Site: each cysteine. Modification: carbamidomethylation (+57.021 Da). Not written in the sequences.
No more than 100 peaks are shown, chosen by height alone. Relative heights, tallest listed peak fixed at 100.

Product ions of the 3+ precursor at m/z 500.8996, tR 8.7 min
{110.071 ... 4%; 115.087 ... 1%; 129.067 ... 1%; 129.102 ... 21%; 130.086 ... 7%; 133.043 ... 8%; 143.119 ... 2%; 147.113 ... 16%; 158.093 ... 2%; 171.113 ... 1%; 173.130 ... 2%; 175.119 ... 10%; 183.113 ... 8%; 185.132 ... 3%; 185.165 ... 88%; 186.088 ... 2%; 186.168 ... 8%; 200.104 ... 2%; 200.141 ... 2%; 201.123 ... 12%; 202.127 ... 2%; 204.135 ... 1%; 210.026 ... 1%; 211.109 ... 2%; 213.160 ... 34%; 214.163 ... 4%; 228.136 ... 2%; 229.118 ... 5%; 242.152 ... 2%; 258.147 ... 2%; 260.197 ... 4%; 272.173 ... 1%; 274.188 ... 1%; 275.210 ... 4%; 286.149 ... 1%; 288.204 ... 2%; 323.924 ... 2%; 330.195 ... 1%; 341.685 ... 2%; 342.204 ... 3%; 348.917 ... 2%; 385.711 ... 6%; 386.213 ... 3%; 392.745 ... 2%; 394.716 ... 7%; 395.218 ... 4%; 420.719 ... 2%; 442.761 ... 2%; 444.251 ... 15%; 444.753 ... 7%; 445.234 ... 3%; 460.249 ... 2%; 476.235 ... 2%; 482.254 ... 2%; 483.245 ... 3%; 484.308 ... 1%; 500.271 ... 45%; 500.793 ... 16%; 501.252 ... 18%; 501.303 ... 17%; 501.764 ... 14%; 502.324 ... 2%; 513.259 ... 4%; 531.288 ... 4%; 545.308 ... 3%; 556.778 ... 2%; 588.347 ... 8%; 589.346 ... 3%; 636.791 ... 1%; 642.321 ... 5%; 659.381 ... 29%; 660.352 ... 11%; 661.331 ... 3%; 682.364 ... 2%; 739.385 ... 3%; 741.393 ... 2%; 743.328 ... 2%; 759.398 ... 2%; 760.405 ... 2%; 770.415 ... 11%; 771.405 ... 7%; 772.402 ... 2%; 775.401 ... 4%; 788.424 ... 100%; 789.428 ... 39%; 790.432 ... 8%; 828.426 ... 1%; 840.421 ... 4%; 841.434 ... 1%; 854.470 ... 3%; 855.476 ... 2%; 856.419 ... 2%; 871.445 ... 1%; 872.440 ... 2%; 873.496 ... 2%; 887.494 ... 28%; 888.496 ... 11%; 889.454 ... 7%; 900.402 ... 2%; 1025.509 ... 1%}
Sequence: EVCSGQTGHAEAVR - good
Modified residues: only the fixed ones; Molecular formula: C59H97N21O23S; Share of listed intensity explained: 9%; Cleavages seen: 9 of 13; Order taken from the database: E1-V2, G5-Q6, A10-A12
Explained peaks: Imm-H (110.071), Imm-C(cam) (133.043), y1-NH3 (158.093), y1 (175.119), a2 (201.123), a2 13C (202.127), b2-H2O (211.109), b2 (229.118), y2 (274.188), y6²⁺ (341.685), y8²⁺ (420.719), y9-NH3²⁺ (476.235), y10²⁺ (513.259), y5 (545.308), y11²⁺ (556.778), y12²⁺ (636.791), y6 (682.364), y7 (739.385), y8 (840.421), y10 (1025.509)

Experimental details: Sample conditions: organism: human gut metagenome; material: feces (ex vivo cultured gut microbiota). Cleavage enzyme: trypsin. Mass spectrometer: Orbitrap Exploris 480. Fragmentation method: HCD.